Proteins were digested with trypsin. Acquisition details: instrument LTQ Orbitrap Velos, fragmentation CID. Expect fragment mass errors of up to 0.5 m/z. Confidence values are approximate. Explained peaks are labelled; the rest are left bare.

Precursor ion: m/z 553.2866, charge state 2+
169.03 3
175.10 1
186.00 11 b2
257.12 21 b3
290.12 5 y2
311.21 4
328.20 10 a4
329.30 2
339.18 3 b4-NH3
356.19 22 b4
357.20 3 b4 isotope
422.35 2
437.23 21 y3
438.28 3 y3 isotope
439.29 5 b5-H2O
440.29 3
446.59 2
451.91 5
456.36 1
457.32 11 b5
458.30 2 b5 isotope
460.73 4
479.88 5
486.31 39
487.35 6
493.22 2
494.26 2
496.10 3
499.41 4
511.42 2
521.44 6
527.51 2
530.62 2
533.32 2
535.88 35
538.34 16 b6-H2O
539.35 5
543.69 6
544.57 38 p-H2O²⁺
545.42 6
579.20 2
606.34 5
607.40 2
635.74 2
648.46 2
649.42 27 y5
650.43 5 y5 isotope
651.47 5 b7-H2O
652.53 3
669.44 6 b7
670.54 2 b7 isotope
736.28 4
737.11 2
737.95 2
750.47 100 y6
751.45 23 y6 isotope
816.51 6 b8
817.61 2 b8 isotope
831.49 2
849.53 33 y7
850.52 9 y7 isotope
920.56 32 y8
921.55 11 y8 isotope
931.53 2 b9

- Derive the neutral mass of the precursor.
  1104.559 Da, found by subtracting 1.00728 from the m/z and multiplying the difference by 2.

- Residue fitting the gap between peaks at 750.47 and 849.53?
  Spacing 99.06 -> valine (V), residue mass 99.07.

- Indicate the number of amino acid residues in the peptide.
  Residues: 10.

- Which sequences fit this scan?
  GQAVTVLM[+15.9949]DR
Confidence: confident

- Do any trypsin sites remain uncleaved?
  No missed sites.

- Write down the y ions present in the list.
  y2, y3, y5, y6, y7 and y8.